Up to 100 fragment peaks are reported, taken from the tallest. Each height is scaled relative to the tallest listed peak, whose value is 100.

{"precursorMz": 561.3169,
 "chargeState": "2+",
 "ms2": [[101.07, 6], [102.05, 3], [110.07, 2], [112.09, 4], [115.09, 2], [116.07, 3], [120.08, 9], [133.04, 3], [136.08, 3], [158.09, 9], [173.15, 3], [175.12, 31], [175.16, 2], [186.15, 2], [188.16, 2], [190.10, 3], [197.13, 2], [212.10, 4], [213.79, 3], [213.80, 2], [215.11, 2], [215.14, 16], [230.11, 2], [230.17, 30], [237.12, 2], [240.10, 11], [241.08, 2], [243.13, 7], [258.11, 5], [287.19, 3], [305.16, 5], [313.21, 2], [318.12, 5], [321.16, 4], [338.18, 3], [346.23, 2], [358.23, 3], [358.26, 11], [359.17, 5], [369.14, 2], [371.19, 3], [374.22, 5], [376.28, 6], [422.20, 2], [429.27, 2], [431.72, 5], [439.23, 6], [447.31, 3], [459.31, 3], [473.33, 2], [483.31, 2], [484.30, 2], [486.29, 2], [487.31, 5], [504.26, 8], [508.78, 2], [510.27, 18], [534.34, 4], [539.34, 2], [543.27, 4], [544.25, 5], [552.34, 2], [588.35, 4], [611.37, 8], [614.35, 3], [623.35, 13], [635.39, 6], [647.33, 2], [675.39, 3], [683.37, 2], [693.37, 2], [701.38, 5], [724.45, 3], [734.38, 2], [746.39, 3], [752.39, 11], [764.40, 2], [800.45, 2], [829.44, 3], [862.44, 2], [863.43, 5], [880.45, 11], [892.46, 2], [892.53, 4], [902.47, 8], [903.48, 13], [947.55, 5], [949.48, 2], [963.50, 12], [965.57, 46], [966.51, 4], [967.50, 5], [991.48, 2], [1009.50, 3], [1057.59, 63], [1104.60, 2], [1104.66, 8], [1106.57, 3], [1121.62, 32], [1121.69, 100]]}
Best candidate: [TMT6plex]-QAGQSVFR (90%)
Molecular formula: C46[13C]4H81N14[15N]O14
Matched intensity: 22%
Bonds covered: 7 of 7
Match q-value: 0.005
Source protein: MIF4G domain-containing protein (MIF4GD, A9UHW6)
Residues: 69-76
Residues whose order the peaks leave open: none
Annotation: 101.07 [immonium Q], 112.09 [immonium R-17], 120.08 [immonium F], 158.09 [y1-17], 175.12 [y1], 230.17 [whole tag], 305.16 [y2-17], 338.18 [y6-18(2+)], 358.23 [b1], 429.27 [b2], 486.29 [b3], 614.35 [b4], 683.37 [b5-18], 693.37 [y6], 701.38 [b5], 746.39 [y7-18], 764.40 [y7], 800.45 [b6], 1121.62 [precursor]

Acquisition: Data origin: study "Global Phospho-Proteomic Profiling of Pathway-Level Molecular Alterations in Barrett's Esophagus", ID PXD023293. In terms of species, the sample is from Homo sapiens. The protease here was trypsin. The data come from Q Exactive HF-X. The software merged each recognised isotope cluster into one peak at charge 1.